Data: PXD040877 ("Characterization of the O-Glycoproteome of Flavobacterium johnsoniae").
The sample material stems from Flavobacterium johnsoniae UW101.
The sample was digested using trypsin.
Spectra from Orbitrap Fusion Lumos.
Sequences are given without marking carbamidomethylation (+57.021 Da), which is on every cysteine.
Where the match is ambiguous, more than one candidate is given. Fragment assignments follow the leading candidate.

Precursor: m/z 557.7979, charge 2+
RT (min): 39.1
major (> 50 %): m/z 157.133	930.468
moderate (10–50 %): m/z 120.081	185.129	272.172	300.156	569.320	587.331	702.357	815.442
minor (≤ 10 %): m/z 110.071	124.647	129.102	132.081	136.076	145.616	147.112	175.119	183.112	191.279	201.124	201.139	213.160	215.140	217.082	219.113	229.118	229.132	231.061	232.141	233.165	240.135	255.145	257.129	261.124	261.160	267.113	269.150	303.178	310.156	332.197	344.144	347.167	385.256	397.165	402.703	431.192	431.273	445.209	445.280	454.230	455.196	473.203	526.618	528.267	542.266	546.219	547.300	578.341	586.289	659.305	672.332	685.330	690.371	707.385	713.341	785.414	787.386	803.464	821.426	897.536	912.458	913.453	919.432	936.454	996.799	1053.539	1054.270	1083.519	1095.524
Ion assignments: 175.12 [y1 +R], 272.17 [y2 +P], 385.26 [y3 +I], 587.33 [y4 +W[Oxidation]], 702.36 [y5 +D], 815.44 [y6 +L], 930.47 [y7 +D], 185.13 [b2 +AI], 300.16 [b3 +D], 528.27 [b5 +LD], 255.15 [y2-NH3], 569.32 [y4-H2O], 685.33 [y5-NH3], 912.46 [y7-H2O], 157.13 [a2], 201.12 [int(ID-CO)], 229.12 [int(ID)], 344.14 [int(DLD)], 431.19 [int(LDW[Oxidation])], 546.22 [int(DLDW[Oxidation])]
Peptide call: AIDLDW[Oxidation]IPR [fairly high, 90%]
PTMs: oxidation on W6; Backbone bonds with an ion: 7 of 8; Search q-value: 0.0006; Precursor neutral mass: 1113.581 Da